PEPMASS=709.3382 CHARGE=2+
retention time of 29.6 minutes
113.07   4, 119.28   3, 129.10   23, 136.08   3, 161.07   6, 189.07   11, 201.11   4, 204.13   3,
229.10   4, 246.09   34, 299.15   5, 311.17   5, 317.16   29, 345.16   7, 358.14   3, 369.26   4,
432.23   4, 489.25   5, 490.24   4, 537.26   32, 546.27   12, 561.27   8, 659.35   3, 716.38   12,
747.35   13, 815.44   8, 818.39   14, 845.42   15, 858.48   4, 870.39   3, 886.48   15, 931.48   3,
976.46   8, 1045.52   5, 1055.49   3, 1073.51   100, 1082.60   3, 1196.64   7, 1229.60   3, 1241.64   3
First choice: GMGVPMEGLGGPMGK (confidence 0.99)
Modifications: none | Calculated mass: 1416.6564 Da | Matched intensity: 74% | Cleavages seen: 11 of 14 | Protein match: Heat shock protein Hsp20 (hsp20, Q6LZE5) | Residues: 18-32 | Taxon: Methanococcus maripaludis | Neutral mass: 1416.662 Da | Peptide ends: one end was not made by the enzyme
Identified fragments: 129.10: y_1-H2O, 161.07: a_2, 189.07: b_2, 201.11: int(PM-CO), 204.13: y_2, 229.10: int(PM), 246.09: b_3, 317.16: y_3-H2O, 345.16: b_4, 358.14: int(PME), 432.23: y_4, 489.25: y_5, 537.26: y_11²⁺, 546.27: y_6, 659.35: y_7, 716.38: y_8, 845.42: y_9, 976.46: y_10, 1055.49: y_11-H2O, 1073.51: y_11, 1229.60: y_13

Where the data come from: Organisms in this study: Nitratidesulfovibrio vulgaris str. Hildenborough and Methanococcus maripaludis S2. The sample: treatment: monoculture; material: whole cells; medium: CCMA medium, anaerobic, 37 °C; time: stationary phase. Digestion enzyme: trypsin. Spectra from Orbitrap Exploris 480, fragmentation method HCD.